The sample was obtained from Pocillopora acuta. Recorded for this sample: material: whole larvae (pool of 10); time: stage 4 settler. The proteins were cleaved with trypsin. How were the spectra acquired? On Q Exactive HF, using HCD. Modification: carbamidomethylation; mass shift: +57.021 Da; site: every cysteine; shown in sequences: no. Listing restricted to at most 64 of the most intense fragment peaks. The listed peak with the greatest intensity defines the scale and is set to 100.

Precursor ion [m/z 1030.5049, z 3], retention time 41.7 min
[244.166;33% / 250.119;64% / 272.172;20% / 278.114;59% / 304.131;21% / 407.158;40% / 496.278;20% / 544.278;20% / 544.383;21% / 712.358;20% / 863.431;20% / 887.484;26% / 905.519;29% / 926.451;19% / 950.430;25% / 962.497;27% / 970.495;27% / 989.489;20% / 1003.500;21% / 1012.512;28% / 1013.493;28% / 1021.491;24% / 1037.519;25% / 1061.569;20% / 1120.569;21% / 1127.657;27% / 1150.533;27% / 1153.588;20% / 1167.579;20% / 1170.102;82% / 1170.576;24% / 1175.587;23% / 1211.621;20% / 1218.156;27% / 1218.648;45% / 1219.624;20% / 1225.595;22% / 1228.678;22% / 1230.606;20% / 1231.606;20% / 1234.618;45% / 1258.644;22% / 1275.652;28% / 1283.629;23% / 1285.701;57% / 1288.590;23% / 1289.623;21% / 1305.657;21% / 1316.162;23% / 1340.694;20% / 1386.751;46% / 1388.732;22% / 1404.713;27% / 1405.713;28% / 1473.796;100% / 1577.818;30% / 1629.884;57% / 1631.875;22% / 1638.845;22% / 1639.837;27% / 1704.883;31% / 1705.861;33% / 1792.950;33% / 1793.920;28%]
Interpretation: NYEM(ox)TPVVAEFYGVSTGTSYYAVAVVKK (high)
Calculated monoisotopic mass: 3088.5103 Da
Precursor error: -5.7 ppm
Explained intensity: 36%
Cleavages seen: 13 of 27
Order taken from the database: N1-Y2, M4-T5, P6-V8, A9-E10, G13-V14, S19-V23, A24-K28
Peak identities: 250.119 is a2, 278.114 is b2, 407.158 is b3, 496.278 is internal PVVAE, 544.383 is y5, 950.430 is b8, 970.495 is y18^2, 1127.657 is y10, 1218.156 is y23^2, 1218.648 is y23^2 iso1, 1228.678 is y11, 1285.701 is y12, 1386.751 is y13, 1473.796 is y14, 1629.884 is y16, 1792.950 is y17